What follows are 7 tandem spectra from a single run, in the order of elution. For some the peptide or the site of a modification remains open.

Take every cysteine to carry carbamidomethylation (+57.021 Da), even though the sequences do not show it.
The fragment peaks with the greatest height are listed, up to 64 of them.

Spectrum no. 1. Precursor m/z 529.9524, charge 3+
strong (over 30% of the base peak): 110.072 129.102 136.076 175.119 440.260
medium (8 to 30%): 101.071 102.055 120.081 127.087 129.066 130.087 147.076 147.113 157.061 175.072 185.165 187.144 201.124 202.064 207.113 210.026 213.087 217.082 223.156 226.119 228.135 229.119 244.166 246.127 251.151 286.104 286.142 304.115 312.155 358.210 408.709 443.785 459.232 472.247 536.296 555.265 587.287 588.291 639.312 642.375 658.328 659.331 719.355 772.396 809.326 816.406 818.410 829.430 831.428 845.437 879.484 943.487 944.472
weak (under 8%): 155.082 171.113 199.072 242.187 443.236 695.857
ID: SSEVLKPMM[+15.9949]KPPAR picked at isotope +1
Confidence in the match: weak, 45%
Also possible: SSEVLKPM[+15.9949]MKPPAR picked at isotope +1 (weak, 40%)
The peaks do not settle the modification site.
Source protein: Peroxisomal multifunctional enzyme type 2 (DPMN_113046, A0A9D4KHP8)
Measured neutral mass: 1586.835 Da (M+1 peak)
What each peak is for the first candidate:
102.055	imm(E)
147.076	a2
157.061	b2-H2O
175.072	b2
175.119	y1
286.104	b3-H2O
304.115	b3
440.260	y4
472.247	y8^2
536.296	y9^2
642.375	y11^2
879.484	y8-CH4SO
943.487	y8

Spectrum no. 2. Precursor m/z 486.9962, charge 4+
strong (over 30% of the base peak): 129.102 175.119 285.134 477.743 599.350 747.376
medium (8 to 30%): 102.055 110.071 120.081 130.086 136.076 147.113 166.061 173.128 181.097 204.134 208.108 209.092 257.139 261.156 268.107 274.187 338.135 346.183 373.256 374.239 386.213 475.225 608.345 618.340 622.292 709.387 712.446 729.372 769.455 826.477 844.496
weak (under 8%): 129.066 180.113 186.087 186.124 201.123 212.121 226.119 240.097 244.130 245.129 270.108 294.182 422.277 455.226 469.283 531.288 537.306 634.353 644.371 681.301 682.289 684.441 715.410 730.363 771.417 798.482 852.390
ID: FHPDKNPGDQVTADKFK picked at isotope +1
Confidence in the match: strong, 90%
Modifications: none
Monoisotopic mass: 1942.9537 Da
Bond coverage: 7 of 16
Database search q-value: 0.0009
Source protein: DnaJ homolog subfamily B member 13 (DPMN_045774, A0A9D4D5I5)
Measured neutral mass: 1943.956 Da (M+1 peak)
What each peak is:
110.071	imm(H)
120.081	imm(F)
129.102	y1-H2O
130.086	y1-NH3
147.113	y1
257.139	a2
285.134	b2
294.182	y2
422.277	y3
537.306	y4
608.345	y5
709.387	y6

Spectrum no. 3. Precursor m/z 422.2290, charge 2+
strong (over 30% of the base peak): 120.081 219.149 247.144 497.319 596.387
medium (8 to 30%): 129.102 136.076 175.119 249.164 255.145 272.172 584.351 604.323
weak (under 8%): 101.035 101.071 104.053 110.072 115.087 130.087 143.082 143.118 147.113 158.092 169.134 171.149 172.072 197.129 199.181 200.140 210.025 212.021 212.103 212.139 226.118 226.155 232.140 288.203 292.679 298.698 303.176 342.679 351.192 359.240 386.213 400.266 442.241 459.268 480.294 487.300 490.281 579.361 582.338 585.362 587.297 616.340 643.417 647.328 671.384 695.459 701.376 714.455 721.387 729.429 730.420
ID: AAPNMALR
Confidence in the match: strong, 90%
Modifications: none
Monoisotopic mass: 842.4433 Da
Mass error: +0.2 ppm
Bond coverage: 6 of 7
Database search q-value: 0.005
Source protein: Acyl-CoA dehydrogenase (DPMN_187919, A0A9D4DPW6)
Measured neutral mass: 842.443 Da
Specificity: one end was not made by the enzyme
What each peak is:
104.053	imm(M)
115.087	a2
143.082	b2
158.092	y1-NH3
175.119	y1
212.139	a3
288.203	y2
342.679	y6-NH3^2
351.192	y6^2
359.240	y3
490.281	y4
587.297	y5-NH3
604.323	y5
701.376	y6

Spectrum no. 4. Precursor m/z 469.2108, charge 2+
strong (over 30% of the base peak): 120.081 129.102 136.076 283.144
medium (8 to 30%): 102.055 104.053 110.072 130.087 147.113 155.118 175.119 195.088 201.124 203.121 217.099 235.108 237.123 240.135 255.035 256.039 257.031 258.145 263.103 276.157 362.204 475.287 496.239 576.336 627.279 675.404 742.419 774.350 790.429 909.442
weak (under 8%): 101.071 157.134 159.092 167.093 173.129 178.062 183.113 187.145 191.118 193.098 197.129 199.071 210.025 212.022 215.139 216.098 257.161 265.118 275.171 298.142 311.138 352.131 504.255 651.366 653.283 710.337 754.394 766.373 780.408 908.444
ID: YFMGYEK
Confidence in the match: very strong, 99%
Modifications: none
Monoisotopic mass: 936.4051 Da
Mass error: +2.0 ppm
Bond coverage: 5 of 6
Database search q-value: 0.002
Source protein: lactoylglutathione lyase (DPMN_102025, A0A9D4RA83)
Measured neutral mass: 936.407 Da
Specificity: one end was not made by the enzyme
What each peak is:
102.055	imm(E)
104.053	imm(M)
120.081	imm(F)
129.102	y1-H2O
130.087	y1-NH3
136.076	imm(Y)
147.113	y1
258.145	y2-H2O
276.157	y2
283.144	a2
311.138	b2
352.131	int MGY
496.239	y4
627.279	y5
774.350	y6

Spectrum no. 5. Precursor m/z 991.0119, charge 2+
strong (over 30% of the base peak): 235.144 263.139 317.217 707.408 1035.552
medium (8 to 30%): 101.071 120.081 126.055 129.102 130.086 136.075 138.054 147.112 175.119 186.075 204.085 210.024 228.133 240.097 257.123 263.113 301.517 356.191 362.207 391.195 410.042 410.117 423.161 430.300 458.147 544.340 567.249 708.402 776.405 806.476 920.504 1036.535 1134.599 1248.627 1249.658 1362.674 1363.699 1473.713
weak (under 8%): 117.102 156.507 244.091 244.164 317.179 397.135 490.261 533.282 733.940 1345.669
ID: VYVQQNNVDNVYNLGLK picked at isotope +1
Confidence in the match: strong, 95%
Modifications: none
Monoisotopic mass: 1979.0112 Da
Bond coverage: 13 of 16
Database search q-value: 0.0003
Source protein: Cullin family profile domain-containing protein (DPMN_136674, A0A9D4G178)
Measured neutral mass: 1980.009 Da (M+1 peak)
What each peak is:
101.071	imm(Q)
129.102	y1-H2O
130.086	y1-NH3
136.075	imm(Y)
147.112	y1
228.133	int VQ
235.144	a2
257.123	int QQ
263.139	b2
317.217	y3
356.191	int VQQ
362.207	b3
391.195	int YVQ
430.300	y4
490.261	b4
544.340	y5
707.408	y6
806.476	y7
920.504	y8
1035.552	y9
1134.599	y10
1345.669	y12-NH3
1362.674	y12
1473.713	y13-NH3

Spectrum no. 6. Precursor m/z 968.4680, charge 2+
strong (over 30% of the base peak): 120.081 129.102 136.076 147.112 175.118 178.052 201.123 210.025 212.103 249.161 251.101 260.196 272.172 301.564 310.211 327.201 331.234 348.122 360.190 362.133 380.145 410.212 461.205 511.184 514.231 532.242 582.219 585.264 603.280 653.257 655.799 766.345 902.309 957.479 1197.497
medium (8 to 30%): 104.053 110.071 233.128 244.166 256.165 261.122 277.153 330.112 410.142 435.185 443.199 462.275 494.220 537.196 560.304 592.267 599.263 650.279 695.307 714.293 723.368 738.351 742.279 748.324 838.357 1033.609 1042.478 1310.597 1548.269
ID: DVMGSDHCPVVLYMAIK picked at isotope +1
Confidence in the match: very strong, 99%
Modifications: only the fixed ones
Monoisotopic mass: 1933.9100 Da
Bond coverage: 9 of 16
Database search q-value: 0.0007
Source protein: DNA-(apurinic or apyrimidinic site) endonuclease (DPMN_041028, A0A9D4HVQ8)
Measured neutral mass: 1934.921 Da (M+1 peak)
What each peak is:
104.053	imm(M)
110.071	imm(H)
129.102	y1-H2O
136.076	imm(Y)
147.112	y1
260.196	y2
331.234	y3
462.275	y4
494.220	int HCPV
599.263	b11^2
655.799	b12^2
723.368	y12^2
742.279	b7
838.357	b15^2
902.309	b8
1033.609	y9
1197.497	b11
1310.597	b12

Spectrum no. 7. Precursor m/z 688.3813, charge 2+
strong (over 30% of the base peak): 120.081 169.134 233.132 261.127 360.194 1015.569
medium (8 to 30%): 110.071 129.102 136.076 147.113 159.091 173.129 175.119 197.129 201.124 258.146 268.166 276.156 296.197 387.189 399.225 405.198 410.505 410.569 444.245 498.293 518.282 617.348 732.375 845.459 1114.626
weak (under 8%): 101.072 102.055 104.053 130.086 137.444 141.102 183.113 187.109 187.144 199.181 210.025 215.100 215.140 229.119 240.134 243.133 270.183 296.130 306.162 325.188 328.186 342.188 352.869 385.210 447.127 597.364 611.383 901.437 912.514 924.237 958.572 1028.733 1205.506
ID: M[+15.9949]LVGLIDIIDEK picked at isotope +1
Confidence in the match: very strong, 99%
Modifications: oxidation on M1
Monoisotopic mass: 1373.7476 Da
Bond coverage: 7 of 11
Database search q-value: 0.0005
Source protein: N-acetyltransferase domain-containing protein (DPMN_172686, A0A9D4E2R4)
Measured neutral mass: 1374.748 Da (M+1 peak)
What each peak is:
102.055	imm(E)
104.053	imm(M)
129.102	y1-H2O
130.086	y1-NH3
147.113	y1
197.129	b2-CH4SO
201.124	int ID-CO
229.119	int ID
233.132	a2
258.146	y2-H2O
261.127	b2
270.183	int LVG
276.156	y2
296.197	b3-CH4SO
342.188	b3-H2O
360.194	b3
399.225	int GLID
617.348	y5
732.375	y6
845.459	y7
1015.569	y9
1114.626	y10

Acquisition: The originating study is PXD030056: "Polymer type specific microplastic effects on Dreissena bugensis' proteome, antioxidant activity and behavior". The sample is from Dreissena rostriformis bugensis. Quagga mussels (Dreissena bugensis) were exposed for nine days to microplastic particles of polyamide, polyethylene terephthalate, polystyrene or polylactic acid, or to ground mussel shell as a natural particle control. Behaviour, antioxidant enzyme activity and the digestive gland proteome were compared between exposure groups. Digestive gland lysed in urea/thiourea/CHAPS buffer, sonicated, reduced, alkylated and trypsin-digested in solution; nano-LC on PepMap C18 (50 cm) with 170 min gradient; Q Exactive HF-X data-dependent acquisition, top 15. Sample conditions: material: digestive gland. Enzyme: trypsin. Acquired on Q Exactive HF-X.